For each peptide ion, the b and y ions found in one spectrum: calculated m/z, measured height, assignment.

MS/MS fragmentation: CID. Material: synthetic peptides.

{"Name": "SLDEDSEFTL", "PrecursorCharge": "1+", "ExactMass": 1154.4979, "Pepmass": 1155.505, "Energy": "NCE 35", "peak_list": [[445.19, 3, "b4"], [560.22, 15, "b5"], [596.29, 5, "y5"], [647.25, 10, "b6"], [711.32, 3, "y6"], [776.29, 40, "b7"], [840.36, 3, "y7"], [923.36, 95, "b8"], [955.39, 8, "y8"], [1024.41, 100, "b9"]]}

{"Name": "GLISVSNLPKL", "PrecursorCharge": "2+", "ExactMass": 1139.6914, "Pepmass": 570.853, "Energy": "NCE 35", "peak_list": [[171.11, 1, "b2"], [260.20, 5, "y2"], [284.20, 8, "b3"], [357.25, 100, "y3"], [371.23, 6, "b4"], [470.30, 22, "b5"], [485.80, 34, "y9^2+"], [505.31, 11, "b10^2+"], [542.34, 3, "y10^2+"], [557.33, 5, "b6"], [584.38, 15, "y5"], [671.41, 42, "y6"], [770.48, 11, "y7"], [784.46, 50, "b8"], [857.51, 32, "y8"], [881.51, 4, "b9"], [970.59, 5, "y9"], [1009.60, 2, "b10"]]}

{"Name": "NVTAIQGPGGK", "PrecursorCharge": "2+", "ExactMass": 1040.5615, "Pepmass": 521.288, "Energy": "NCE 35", "peak_list": [[204.13, 1, "y2"], [214.12, 25, "b2"], [315.17, 6, "b3"], [358.21, 7, "y4"], [386.20, 7, "b4"], [415.23, 44, "y5"], [464.27, 4, "y10^2+"], [499.29, 16, "b5"], [543.29, 17, "y6"], [627.35, 17, "b6"], [656.37, 21, "y7"], [684.37, 4, "b7"], [727.41, 21, "y8"], [828.46, 100, "y9"], [838.44, 3, "b9"], [895.46, 2, "b10"]]}

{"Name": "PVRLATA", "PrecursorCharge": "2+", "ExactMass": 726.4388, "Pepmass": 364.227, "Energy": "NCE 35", "peak_list": [[191.10, 41, "y2"], [197.13, 9, "b2"], [262.14, 3, "y3"], [269.18, 24, "b5^2+"], [315.70, 3, "y6^2+"], [319.70, 100, "b6^2+"], [353.23, 11, "b3"], [375.22, 2, "y4"], [466.31, 7, "b4"], [531.32, 49, "y5"], [537.35, 58, "b5"], [630.39, 12, "y6"], [638.40, 34, "b6"]]}

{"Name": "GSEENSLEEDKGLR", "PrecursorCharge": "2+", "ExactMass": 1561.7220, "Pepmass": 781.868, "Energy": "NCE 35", "peak_list": [[274.10, 2, "b3"], [288.20, 2, "y2"], [345.22, 28, "y3"], [403.15, 5, "b4"], [423.72, 3, "y7^2+"], [473.32, 93, "y4"], [480.26, 1, "y8^2+"], [517.19, 3, "b5"], [523.78, 3, "y9^2+"], [580.80, 39, "y10^2+"], [588.35, 41, "y5"], [604.22, 5, "b6"], [645.32, 35, "y11^2+"], [709.84, 28, "y12^2+"], [717.30, 65, "b7"], [753.36, 5, "y13^2+"], [846.43, 100, "y7"], [959.52, 52, "y8"], [975.39, 6, "b9"], [1046.55, 58, "y9"], [1090.42, 20, "b10"], [1160.59, 35, "y10"], [1218.51, 6, "b11"], [1275.53, 2, "b12"], [1289.63, 7, "y11"], [1388.62, 10, "b13"]]}

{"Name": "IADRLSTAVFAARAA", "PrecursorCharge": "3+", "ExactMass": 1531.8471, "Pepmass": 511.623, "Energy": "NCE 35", "peak_list": [[161.09, 3, "y2"], [185.13, 4, "b2"], [228.63, 2, "b4^2+"], [230.14, 2, "y5^2+"], [285.17, 2, "b5^2+"], [300.16, 2, "b3"], [303.67, 46, "y6^2+"], [317.19, 13, "y3"], [328.69, 2, "b6^2+"], [353.21, 15, "y7^2+"], [379.21, 3, "b7^2+"], [388.23, 77, "y4"], [388.72, 21, "y8^2+"], [414.73, 17, "b8^2+"], [439.25, 7, "y9^2+"], [456.26, 9, "b4"], [459.27, 71, "y5"], [464.27, 100, "b9^2+"], [482.76, 30, "y10^2+"], [537.80, 34, "b10^2+"], [569.34, 4, "b5"], [573.32, 40, "b11^2+"], [606.34, 91, "y6"], [608.84, 16, "b12^2+"], [617.36, 5, "y12^2+"], [656.37, 9, "b6"], [674.87, 11, "y13^2+"], [686.89, 63, "b13^2+"], [705.40, 9, "y7"], [710.39, 10, "y14^2+"], [722.41, 76, "b14^2+"], [757.42, 4, "b7"], [776.44, 2, "y8"], [828.46, 18, "b8"], [927.53, 29, "b9"]]}

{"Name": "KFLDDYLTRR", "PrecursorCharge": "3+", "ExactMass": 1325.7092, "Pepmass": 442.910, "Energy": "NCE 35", "peak_list": [[175.12, 20, "y1"], [354.71, 94, "y5^2+"], [412.22, 26, "y6^2+"], [432.27, 3, "y3"], [469.74, 8, "y7^2+"], [498.76, 16, "b8^2+"], [504.28, 5, "b4"], [526.28, 41, "y8^2+"], [545.35, 1, "y4"], [576.81, 1, "b9^2+"], [599.81, 100, "y9^2+"], [619.31, 11, "b5"]]}

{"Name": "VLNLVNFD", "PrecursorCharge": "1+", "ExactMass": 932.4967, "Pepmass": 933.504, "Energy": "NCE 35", "peak_list": [[327.20, 13, "b3"], [395.16, 4, "y3"], [440.29, 12, "b4"], [494.22, 12, "y4"], [539.36, 42, "b5"], [607.31, 9, "y5"], [653.40, 24, "b6"], [721.35, 13, "y6"], [800.47, 100, "b7"], [834.44, 9, "y7"]]}

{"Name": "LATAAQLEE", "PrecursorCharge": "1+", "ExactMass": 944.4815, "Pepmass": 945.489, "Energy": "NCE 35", "peak_list": [[357.21, 2, "b4"], [390.19, 2, "y3"], [428.25, 5, "b5"], [518.25, 17, "y4"], [556.31, 35, "b6"], [589.28, 11, "y5"], [660.32, 8, "y6"], [669.39, 80, "b7"], [761.37, 25, "y7"], [798.44, 100, "b8"]]}

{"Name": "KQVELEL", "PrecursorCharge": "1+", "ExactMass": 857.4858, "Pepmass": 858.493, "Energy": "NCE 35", "peak_list": [[257.16, 1, "b2"], [356.23, 10, "b3"], [374.23, 3, "y3"], [485.27, 18, "b4"], [503.27, 2, "y4"], [598.36, 58, "b5"], [602.34, 5, "y5"], [727.40, 100, "b6"], [730.40, 8, "y6"]]}

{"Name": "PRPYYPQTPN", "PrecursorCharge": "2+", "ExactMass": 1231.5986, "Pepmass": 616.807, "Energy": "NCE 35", "peak_list": [[230.11, 48, "y2"], [254.16, 20, "b2"], [331.16, 18, "y3"], [451.73, 5, "b7^2+"], [502.25, 23, "b8^2+"], [514.28, 11, "b4"], [550.78, 28, "b9^2+"], [556.27, 76, "y5"], [568.28, 2, "y9^2+"], [677.34, 100, "b5"], [719.34, 8, "y6"], [774.39, 3, "b6"], [902.45, 21, "b7"], [979.45, 26, "y8"], [1003.50, 53, "b8"]]}

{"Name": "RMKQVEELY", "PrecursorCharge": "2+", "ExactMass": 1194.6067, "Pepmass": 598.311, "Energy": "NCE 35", "peak_list": [[182.08, 4, "y1"], [272.65, 3, "b4^2+"], [288.15, 8, "b2"], [295.17, 12, "y2"], [386.71, 6, "b6^2+"], [416.24, 8, "b3"], [424.21, 2, "y3"], [451.23, 13, "b7^2+"], [507.77, 100, "b8^2+"], [544.30, 13, "b4"], [553.25, 3, "y4"], [643.37, 16, "b5"], [772.41, 20, "b6"], [901.46, 23, "b7"], [908.47, 1, "y7"], [1014.54, 4, "b8"]]}